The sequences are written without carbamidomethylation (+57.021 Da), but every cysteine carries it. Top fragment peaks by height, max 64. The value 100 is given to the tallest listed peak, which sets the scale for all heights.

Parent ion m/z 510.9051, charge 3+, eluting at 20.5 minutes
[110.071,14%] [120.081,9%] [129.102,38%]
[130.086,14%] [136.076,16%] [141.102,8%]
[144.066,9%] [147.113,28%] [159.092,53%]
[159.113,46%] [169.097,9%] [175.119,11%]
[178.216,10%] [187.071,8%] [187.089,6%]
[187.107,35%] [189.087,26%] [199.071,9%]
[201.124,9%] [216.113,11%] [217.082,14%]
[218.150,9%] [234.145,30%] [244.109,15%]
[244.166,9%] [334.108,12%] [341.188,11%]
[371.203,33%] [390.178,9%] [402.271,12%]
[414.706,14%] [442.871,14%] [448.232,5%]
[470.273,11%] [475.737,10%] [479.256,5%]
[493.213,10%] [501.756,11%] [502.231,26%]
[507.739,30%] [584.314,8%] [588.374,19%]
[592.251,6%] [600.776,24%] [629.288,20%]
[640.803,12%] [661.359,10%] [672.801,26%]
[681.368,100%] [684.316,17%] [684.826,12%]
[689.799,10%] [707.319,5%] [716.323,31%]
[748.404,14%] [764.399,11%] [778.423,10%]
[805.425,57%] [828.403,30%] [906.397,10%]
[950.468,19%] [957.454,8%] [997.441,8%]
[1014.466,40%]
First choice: VSSGWGEM(+15.99)PNVHSK 0.99
Monoisotopic mass: 1529.6933 Da; Bonds covered: 13 of 13; Stretches of unproven order: none
Peak assignments: y6+ 681.37; imm(W) 159.09; a2+ 159.11; y9+ 1014.47; y1-H2O+ 129.10; b2+ 187.11; y3+ 371.20; y13++ 716.32; y7+ 828.40; y2+ 234.15; y9++ 507.74; y1+ 147.11; y12++ 672.80; y10++ 600.78; y11++ 629.29; y9-CH4SO+ 950.47; y13-CH4SO++ 684.32; internal-GW 244.11; imm(H) 110.07; y7++ 414.71; y1-NH3+ 130.09; y12-CH4SO++ 640.80; y13-CH4SO++ isotope 684.83; internal-GEM(+15.99) 334.11; internal-GW-CO 216.11; y4+ 470.27; y7-CH4SO+ 764.40; y6++ 341.19; y9-CH4SO++ 475.74; b2-H2O+ 169.10; y8+ 957.45; y5+ 584.31; internal-GE 187.07; y9-NH3+ 997.44; internal-PNVH 448.23; y13-H2O++ 707.32

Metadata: Instrument: Orbitrap Fusion ETD (fragmentation by HCD). These are synthetic peptides, not a digest.